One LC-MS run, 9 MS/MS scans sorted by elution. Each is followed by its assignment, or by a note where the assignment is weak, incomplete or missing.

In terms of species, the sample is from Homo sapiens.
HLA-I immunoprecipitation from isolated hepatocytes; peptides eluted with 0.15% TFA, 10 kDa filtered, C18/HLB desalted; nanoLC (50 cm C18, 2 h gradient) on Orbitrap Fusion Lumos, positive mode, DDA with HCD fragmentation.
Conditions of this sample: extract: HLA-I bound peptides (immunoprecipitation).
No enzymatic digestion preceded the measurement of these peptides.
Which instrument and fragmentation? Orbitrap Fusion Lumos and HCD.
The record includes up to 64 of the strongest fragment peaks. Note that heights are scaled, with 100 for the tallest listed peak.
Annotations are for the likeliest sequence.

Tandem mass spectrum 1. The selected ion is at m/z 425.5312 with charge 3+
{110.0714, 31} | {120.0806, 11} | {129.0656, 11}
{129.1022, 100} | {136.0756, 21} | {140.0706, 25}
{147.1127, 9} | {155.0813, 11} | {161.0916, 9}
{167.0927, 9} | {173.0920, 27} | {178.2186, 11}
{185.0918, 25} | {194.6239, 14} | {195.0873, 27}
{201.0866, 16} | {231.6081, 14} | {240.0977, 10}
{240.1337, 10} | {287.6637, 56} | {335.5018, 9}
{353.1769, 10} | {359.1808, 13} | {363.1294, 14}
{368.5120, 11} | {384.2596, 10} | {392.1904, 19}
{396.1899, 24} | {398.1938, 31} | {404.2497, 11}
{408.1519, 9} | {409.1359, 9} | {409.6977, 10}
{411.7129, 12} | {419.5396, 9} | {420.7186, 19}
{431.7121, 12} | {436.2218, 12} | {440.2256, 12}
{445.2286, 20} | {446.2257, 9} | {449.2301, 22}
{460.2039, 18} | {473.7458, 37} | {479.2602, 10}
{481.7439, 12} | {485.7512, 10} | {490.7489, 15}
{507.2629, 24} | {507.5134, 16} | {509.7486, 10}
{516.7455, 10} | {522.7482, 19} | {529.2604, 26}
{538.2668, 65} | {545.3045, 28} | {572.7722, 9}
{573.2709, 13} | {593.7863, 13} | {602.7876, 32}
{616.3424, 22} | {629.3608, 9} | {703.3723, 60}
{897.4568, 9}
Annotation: y2 +AA at 161.0916 | y5 +DRL at 545.3045 | y6 +A at 616.3424 | y7 +S at 703.3723 | y8 2+ +H at 420.7186 | y9 +G at 897.4568 | y9 2+ at 449.2301 | y10 2+ +M(+15.99) at 522.7482 | y11 2+ +T at 573.2709 | y8-H2O 2+ at 411.7129 | y9-H2O 2+ at 440.2256 | y10-CH4SO 2+ at 490.7489 | H immonium at 110.0714
Best candidate: ETM(+15.99)GHSADRLAA
Match confidence: 99%

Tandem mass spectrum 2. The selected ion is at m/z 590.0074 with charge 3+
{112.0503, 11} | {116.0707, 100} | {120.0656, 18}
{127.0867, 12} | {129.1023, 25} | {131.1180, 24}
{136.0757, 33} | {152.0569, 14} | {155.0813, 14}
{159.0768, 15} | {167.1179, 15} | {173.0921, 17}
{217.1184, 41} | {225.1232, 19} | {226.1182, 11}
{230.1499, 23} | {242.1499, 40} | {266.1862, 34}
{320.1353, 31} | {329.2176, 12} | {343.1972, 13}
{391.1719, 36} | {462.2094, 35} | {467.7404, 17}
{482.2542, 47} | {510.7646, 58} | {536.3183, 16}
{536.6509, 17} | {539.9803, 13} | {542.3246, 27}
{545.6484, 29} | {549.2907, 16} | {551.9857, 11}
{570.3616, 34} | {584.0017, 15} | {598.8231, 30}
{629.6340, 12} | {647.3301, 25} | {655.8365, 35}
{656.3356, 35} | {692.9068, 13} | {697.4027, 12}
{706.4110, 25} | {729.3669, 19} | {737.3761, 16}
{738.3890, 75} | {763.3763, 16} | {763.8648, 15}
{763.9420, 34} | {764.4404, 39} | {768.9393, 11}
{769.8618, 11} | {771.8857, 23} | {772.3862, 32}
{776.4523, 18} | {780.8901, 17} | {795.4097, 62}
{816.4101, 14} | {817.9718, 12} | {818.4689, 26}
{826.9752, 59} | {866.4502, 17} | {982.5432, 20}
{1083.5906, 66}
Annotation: y1 +P at 116.0707 | y2 +T at 217.1184 | y14 2+ at 763.9420 | b2 +LQ at 242.1499 | b3 +T at 343.1972 | b5 +KV at 570.3616 | b14 2+ at 776.4523 | b15 2+ +T at 826.9752 | y10-H2O at 1083.5906 | b2-NH3 at 225.1232 | b15-H2O 2+ at 817.9718 | b15-NH3 2+ at 818.4689 | parent-H2O 3+ at 584.0017 | int TKV at 329.2176 | y14 2+ iso1 at 764.4404
Best candidate: LQTKVPQRSQKASVTP
Match confidence: 90%

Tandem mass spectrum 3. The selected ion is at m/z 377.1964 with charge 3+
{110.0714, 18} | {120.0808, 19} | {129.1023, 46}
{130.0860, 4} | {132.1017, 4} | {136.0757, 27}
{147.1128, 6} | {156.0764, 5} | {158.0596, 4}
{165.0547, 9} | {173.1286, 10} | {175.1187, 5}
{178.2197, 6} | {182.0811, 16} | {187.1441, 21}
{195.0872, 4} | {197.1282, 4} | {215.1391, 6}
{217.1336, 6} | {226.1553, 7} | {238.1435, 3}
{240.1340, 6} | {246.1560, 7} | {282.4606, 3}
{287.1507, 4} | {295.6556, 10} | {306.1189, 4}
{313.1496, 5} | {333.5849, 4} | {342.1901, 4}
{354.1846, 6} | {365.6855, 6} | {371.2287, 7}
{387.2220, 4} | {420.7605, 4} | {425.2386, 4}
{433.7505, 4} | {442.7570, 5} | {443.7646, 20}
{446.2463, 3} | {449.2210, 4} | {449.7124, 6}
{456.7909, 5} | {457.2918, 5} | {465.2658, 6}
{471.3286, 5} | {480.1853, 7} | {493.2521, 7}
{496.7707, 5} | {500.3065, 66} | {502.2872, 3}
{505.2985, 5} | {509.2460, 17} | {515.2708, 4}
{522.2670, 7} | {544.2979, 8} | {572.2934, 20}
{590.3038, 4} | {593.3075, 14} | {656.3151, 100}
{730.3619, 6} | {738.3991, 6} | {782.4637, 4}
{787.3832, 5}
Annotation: y1 +R at 175.1187 | y2 +A at 246.1560 | y4 +FE at 522.2670 | y5 +A at 593.3075 | y6 +H at 730.3619 | y6 2+ at 365.6855 | y7 +G at 787.3832 | b2 +TL at 215.1391 | y8-H2O 2+ at 449.2210 | y8-NH3 2+ at 449.7124 | b2-H2O at 197.1282 | b6-H2O at 590.3038 | b6-H2O 2+ at 295.6556 | a2 at 187.1441 | H immonium at 110.0714 | F immonium at 120.0808
Best candidate: TLQGHAFEAR
Match confidence: 99%

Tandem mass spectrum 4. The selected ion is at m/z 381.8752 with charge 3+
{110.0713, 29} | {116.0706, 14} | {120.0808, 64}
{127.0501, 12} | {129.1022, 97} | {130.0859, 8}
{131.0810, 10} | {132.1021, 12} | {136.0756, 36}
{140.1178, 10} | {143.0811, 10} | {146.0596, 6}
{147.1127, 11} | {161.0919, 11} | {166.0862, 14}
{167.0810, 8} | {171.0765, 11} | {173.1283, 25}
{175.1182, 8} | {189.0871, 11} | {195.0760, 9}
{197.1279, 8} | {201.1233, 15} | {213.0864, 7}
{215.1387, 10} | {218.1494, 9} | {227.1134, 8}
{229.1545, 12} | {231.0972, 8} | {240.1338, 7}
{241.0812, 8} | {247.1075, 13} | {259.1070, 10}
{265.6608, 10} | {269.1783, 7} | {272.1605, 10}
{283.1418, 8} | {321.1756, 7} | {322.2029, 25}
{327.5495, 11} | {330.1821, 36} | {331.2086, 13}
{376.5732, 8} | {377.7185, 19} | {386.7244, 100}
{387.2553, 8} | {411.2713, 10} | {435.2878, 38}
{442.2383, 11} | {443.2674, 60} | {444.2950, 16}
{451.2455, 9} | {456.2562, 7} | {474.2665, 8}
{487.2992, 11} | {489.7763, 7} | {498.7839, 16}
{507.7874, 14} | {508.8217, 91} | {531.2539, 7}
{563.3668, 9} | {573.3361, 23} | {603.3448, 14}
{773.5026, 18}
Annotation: y1 +L at 132.1021 | y4 +AQR at 487.2992 | y5 2+ +R at 322.2029 | y6 2+ +E at 386.7244 | y7 2+ +L at 443.2674 | y8 2+ +E at 507.7874 | y6-H2O 2+ at 377.7185 | y8-H2O 2+ at 498.7839 | b2-H2O at 241.0812 | a2 at 231.0972
Best candidate: EELERAQRL
Match confidence: 99%

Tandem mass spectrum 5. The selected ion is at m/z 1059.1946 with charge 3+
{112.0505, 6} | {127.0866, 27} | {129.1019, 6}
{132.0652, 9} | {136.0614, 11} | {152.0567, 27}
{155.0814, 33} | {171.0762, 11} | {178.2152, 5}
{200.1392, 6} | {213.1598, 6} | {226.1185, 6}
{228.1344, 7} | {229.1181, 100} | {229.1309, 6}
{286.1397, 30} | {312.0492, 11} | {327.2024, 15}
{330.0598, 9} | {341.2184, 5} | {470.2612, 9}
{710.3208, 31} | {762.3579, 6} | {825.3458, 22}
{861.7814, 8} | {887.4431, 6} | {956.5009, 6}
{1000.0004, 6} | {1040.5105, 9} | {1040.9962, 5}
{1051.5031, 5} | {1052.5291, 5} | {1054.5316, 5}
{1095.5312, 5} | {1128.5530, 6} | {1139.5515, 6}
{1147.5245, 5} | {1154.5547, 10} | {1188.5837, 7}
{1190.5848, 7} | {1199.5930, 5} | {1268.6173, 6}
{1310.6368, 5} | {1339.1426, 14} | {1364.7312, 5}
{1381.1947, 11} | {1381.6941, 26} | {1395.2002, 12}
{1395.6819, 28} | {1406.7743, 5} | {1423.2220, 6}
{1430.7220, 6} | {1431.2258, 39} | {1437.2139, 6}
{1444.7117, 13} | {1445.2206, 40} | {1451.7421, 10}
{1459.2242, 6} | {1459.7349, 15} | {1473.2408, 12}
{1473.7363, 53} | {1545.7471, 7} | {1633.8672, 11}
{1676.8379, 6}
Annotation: no ion series assigned
Best candidate: unidentified

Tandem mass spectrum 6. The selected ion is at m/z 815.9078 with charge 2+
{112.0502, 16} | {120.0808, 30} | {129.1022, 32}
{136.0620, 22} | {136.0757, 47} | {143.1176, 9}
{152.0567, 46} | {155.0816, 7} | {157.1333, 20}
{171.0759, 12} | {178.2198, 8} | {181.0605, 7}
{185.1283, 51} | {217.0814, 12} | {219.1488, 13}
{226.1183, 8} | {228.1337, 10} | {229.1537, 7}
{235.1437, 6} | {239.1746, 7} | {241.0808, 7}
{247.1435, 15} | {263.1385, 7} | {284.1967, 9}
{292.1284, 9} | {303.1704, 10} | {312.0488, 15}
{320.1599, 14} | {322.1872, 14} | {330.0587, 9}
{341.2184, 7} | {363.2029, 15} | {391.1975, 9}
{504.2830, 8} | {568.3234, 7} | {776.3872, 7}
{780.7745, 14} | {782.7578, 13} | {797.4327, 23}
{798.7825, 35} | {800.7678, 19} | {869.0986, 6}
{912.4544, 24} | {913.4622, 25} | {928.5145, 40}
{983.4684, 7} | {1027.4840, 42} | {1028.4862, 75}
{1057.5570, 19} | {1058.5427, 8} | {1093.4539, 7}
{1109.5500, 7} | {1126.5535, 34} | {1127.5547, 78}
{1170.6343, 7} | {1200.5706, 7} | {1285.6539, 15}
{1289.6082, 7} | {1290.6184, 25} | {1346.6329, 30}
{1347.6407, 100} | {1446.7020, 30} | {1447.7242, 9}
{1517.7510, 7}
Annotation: no ion series assigned
Best candidate: no peptide assigned
Some peaks fit a peptide that may have been co-isolated: IAVGYVDDTQFVRF (2+), giving b2 at 185.1283 | b3 at 284.1967 | y2 at 322.1872 | b4 at 341.2184 | b5 at 504.2830 | y4 at 568.3234 | y6 at 797.4327 | y7 at 912.4544 | y8 at 1027.4840 | y9 at 1126.5535 | y10 at 1289.6082 | y11 at 1346.6329

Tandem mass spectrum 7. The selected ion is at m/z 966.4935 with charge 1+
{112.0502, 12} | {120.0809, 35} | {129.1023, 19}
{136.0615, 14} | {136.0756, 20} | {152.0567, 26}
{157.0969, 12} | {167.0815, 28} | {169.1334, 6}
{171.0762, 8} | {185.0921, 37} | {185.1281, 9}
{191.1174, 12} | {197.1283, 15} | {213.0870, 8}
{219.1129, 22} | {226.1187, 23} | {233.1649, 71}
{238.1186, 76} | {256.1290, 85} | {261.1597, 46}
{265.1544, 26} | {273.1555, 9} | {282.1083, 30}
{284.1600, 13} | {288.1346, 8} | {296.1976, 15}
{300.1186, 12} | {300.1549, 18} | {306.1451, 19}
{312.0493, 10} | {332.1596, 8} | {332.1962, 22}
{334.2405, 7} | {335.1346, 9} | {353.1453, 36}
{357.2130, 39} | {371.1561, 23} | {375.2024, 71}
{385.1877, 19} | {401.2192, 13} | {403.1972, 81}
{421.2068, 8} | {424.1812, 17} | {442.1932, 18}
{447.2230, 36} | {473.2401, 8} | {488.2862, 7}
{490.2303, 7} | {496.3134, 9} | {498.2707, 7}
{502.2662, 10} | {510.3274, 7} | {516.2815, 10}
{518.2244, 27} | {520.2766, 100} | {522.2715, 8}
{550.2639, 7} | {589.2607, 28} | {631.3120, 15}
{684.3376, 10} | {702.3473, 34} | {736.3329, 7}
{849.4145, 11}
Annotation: y2 +FV at 265.1544 | y5 +PSA at 520.2766 | b2 +FL at 261.1597 | b3 +A at 332.1962 | b4 +D at 447.2230 | b6 +PS at 631.3120 | b7 +A at 702.3473 | b8 +F at 849.4145 | y5-H2O at 502.2662 | b7-H2O at 684.3376 | a2 at 233.1649 | int PSA-H2O at 238.1186 | int PSA at 256.1290 | int DPS-H2O at 282.1083 | int SAF-H2O at 288.1346 | int DPS at 300.1186 | int LAD at 300.1549 | int SAF at 306.1451 | int ADPS at 371.1561 | int PSAF at 403.1972 | F immonium at 120.0809
Best candidate: FLADPSAFV
Match confidence: 90%

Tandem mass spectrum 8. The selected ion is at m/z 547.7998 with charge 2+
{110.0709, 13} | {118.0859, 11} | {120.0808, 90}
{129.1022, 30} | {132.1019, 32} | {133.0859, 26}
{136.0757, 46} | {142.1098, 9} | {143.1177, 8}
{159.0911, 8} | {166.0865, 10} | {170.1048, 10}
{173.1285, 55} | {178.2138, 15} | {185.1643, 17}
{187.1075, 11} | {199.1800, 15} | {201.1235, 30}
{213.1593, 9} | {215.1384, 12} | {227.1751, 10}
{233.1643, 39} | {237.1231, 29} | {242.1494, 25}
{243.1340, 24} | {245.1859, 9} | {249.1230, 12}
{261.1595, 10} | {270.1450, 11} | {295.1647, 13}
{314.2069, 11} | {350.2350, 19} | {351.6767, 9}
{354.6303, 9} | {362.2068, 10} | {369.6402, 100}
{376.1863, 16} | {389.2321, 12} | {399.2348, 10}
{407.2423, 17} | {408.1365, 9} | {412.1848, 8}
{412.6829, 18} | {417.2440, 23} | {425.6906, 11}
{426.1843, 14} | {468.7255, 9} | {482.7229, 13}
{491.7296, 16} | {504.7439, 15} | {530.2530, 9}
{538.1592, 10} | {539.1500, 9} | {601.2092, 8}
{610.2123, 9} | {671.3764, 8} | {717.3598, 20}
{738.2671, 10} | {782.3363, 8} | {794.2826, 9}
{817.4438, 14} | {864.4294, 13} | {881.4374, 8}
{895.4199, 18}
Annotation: y1 +V at 118.0859 | b2 +SL at 201.1235 | b3 +L at 314.2069 | b6 +QQM(+15.99) at 717.3598 | b7 +F at 864.4294 | y2-H2O at 213.1593 | a2 at 173.1285 | F immonium at 120.0808
Best candidate: SLLQQM(+15.99)FIV
Match confidence: 75%

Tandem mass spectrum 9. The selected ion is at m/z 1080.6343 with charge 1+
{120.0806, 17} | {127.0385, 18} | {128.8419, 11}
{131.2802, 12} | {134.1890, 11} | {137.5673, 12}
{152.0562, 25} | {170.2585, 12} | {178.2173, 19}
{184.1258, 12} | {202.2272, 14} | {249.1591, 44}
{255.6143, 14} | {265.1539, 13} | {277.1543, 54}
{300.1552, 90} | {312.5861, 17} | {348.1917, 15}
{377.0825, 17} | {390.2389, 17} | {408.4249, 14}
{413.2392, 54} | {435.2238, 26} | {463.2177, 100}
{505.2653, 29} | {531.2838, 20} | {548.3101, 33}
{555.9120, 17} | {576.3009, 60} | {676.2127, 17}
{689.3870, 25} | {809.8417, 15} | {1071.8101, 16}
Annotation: b2 +YI at 277.1543 | b3 +L at 390.2389 | b4 +D at 505.2653 | b5 +A at 576.3009 | b6 +I at 689.3870 | a2 at 249.1591 | a5 at 548.3101 | int LDA at 300.1552 | int ILDA at 413.2392 | F immonium at 120.0806
Best candidate: YILDAILFL
Match confidence: 85%